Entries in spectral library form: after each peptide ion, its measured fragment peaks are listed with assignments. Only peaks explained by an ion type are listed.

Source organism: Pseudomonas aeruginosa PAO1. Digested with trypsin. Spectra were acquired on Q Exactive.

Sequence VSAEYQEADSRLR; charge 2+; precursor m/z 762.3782
136.076 <0.07> immonium Y
169.098 <0.06> b2-18
175.119 <0.64> y1
187.109 <0.06> b2
240.134 <0.12> b3-18
258.145 <0.07> b3
387.188 <0.21> b4
531.338 <1.00> y4
569.289 <0.60> y9^2+
669.326 <0.26> y11^2+
700.376 <0.11> y6-17
712.844 <0.26> y12^2+
717.394 <0.22> y6
753.376 <0.50> precursor-18^2+
829.418 <0.12> y7-17
957.475 <0.13> y8-17
1120.534 <0.10> y9-17
1236.560 <0.08> b11
1321.635 <0.09> a12
1349.652 <0.09> b12
Reliability: 0.99

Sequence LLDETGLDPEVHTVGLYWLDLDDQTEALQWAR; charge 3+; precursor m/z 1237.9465
342.202 <0.28> b3
346.124 <0.09> int. DET
350.148 <0.07> int. YW
415.204 <0.07> y3-17
432.236 <0.43> y3
459.205 <0.06> int. LDET
471.244 <0.06> b4
560.292 <0.66> y4
572.292 <0.06> b5
578.257 <0.08> int. YWLD
611.302 <0.08> b6-18
629.315 <0.12> b6
673.377 <0.34> y5
742.394 <0.09> b7
857.424 <0.28> b8
873.459 <0.41> y7
974.503 <0.58> y8
1085.530 <0.12> y9-17
1102.562 <0.38> y9
1182.603 <0.11> b11
1217.593 <0.50> y10
1314.615 <0.09> y11-18
1332.618 <0.84> y11
1428.203 <0.22> y24^2+
1428.707 <0.62> y24^2+ M+1
1445.694 <0.52> y12
1477.209 <0.08> y25-17^2+
1519.756 <0.08> b14
1560.731 <1.00> y13
1570.771 <0.19> y27^2+
1673.807 <0.57> y14
1689.870 <0.23> b16
1852.912 <0.18> b17
1859.881 <0.40> y15
2022.944 <0.11> y16
2193.063 <0.18> y18
Reliability: 0.99

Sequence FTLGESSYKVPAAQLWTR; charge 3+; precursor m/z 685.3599
175.118 <0.15> y1
221.128 <0.30> a2
231.112 <0.15> b2-18
249.122 <0.20> b2
462.244 <0.09> y3
471.759 <0.13> y8^2+
575.330 <0.09> y4
774.429 <0.14> y6
845.455 <0.10> y7
846.939 <0.22> y15^2+
847.440 <0.28> y15^2+ M+1
903.478 <0.26> y16^2+
942.512 <1.00> y8
1041.583 <0.21> y9
1112.562 <0.07> b10
1169.676 <0.08> y10
Reliability: 0.99

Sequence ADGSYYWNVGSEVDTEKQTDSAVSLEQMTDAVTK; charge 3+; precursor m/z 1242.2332
347.229 <0.16> y3
418.266 <0.49> y4
466.192 <0.11> a5
476.178 <0.15> b5-18
494.189 <0.17> b5
629.258 <0.17> a6
634.339 <0.16> y6
639.248 <0.19> b6-18
657.250 <0.31> b6
765.387 <0.11> y7
825.323 <0.12> b7-18
843.333 <0.12> b7
893.445 <0.35> y8
940.342 <0.13> b8-17
976.473 <0.16> y18^2+
1022.485 <0.40> y9
1056.441 <0.33> b9
1057.457 <0.40> b19-17^2+
1135.561 <0.19> y10
1222.599 <0.99> y11
1321.669 <0.44> y12
1326.606 <0.13> y25-17^2+
1335.136 <0.54> y25^2+
1335.630 <1.00> y25^2+ M+1
1392.703 <0.15> y13
1433.177 <0.12> y27-17^2+
1441.672 <0.14> y27^2+
1479.739 <0.48> y14
1534.721 <0.13> y28^2+
1695.820 <0.32> y16
1697.787 <0.18> y30^2+
1823.869 <0.16> y17
Reliability: 0.99